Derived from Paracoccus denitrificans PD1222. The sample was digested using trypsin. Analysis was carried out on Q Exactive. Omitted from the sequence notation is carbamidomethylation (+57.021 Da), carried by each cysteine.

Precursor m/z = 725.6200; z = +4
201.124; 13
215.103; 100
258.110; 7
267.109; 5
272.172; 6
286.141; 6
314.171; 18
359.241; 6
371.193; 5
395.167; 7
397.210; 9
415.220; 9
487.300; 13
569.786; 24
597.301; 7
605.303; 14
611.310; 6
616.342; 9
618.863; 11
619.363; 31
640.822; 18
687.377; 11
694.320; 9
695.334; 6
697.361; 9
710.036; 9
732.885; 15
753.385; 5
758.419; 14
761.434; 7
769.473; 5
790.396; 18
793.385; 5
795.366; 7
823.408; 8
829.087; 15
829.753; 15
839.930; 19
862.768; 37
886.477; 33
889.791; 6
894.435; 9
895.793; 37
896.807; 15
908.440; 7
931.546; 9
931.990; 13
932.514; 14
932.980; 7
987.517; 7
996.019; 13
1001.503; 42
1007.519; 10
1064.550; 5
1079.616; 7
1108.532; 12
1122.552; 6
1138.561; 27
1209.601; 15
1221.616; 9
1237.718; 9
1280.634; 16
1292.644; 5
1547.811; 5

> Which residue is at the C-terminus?
Residue: arginine (R).

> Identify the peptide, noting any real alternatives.
DVVTLDEHQAIVDAIAAHDGAAAEQALR - 99%

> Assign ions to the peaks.
201.124	internal-VT
215.103	b2
258.110	internal-EQ
267.109	internal-EH
286.141	internal-VDA
314.171	b3
359.241	y3
371.193	internal-DAIA
395.167	internal-EHQ
397.210	b4-H2O
415.220	b4
487.300	y4
569.786	y11 2+
605.303	y12 2+
611.310	b11 2+
616.342	y5
640.822	y13 2+
687.377	y6
697.361	y14 2+
710.036	y21 3+
732.885	y15 2+
758.419	y7
790.396	y16 2+
829.087	y24 3+
839.930	y17 2+
862.768	y25 3+
886.477	y9
895.793	y26 3+
931.990	y19 2+
996.019	y20 2+
1001.503	y10
1064.550	y21 2+
1108.532	b10
1138.561	y11
1209.601	y12
1221.616	b11
1280.634	y13

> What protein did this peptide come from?
Transcriptional regulator, GntR family (Pden_3944, A1B916), residues 161 to 188.

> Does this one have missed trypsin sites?
No site was missed.

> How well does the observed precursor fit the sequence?
The deviation from the calculated m/z of 725.6191 is +1.3 ppm.